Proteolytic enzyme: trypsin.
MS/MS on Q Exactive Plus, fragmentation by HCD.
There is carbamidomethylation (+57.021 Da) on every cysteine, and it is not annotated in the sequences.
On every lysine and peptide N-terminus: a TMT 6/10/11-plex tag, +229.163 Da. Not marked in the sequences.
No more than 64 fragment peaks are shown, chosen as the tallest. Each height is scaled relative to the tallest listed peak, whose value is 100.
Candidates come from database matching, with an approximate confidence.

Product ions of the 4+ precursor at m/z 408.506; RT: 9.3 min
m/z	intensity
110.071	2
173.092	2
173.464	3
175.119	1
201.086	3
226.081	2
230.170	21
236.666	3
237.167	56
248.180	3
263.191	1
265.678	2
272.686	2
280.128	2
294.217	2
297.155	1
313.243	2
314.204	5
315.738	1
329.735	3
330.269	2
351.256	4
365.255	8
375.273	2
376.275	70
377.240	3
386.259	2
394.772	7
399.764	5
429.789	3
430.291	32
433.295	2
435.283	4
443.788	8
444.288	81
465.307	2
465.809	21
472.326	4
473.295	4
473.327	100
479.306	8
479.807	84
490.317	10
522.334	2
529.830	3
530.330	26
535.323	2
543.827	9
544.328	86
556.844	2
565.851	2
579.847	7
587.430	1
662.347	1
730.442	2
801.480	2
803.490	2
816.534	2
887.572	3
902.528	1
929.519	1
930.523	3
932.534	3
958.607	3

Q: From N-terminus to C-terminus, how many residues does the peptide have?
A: Residue count: 10.

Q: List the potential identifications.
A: KAASAAEAPK - 99%

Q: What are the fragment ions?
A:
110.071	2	n/a
173.092	2	internal AE-CO
173.464	3	n/a
175.119	1	n/a
201.086	3	internal AE
226.081	2	n/a
230.170	21	cleaved tag
236.666	3	n/a
237.167	56	y2++
248.180	3	n/a
263.191	1	n/a
265.678	2	n/a
272.686	2	y3++
280.128	2	n/a
294.217	2	b1++
297.155	1	n/a
313.243	2	n/a
314.204	5	n/a
315.738	1	n/a
329.735	3	b2++
330.269	2	n/a
351.256	4	n/a
365.255	8	b3++
375.273	2	n/a
376.275	70	y1
377.240	3	n/a
386.259	2	n/a
394.772	7	n/a
399.764	5	b4-H2O++
429.789	3	n/a
430.291	32	n/a
433.295	2	n/a
435.283	4	b5-H2O++
443.788	8	n/a
444.288	81	b5++
465.307	2	n/a
465.809	21	n/a
472.326	4	n/a
473.295	4	n/a
473.327	100	y2
479.306	8	n/a
479.807	84	b6++
490.317	10	n/a
522.334	2	n/a
529.830	3	n/a
530.330	26	n/a
535.323	2	b7-H2O++
543.827	9	n/a
544.328	86	b7++
556.844	2	n/a
565.851	2	n/a
579.847	7	b8++
587.430	1	b1
662.347	1	n/a
730.442	2	n/a
801.480	2	n/a
803.490	2	n/a
816.534	2	b4
887.572	3	b5
902.528	1	n/a
929.519	1	n/a
930.523	3	n/a
932.534	3	n/a
958.607	3	b6

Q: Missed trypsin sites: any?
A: The peptide has 1, after K1.

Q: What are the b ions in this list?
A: b1, b2, b3, b4, b5, b6, b7 and b8.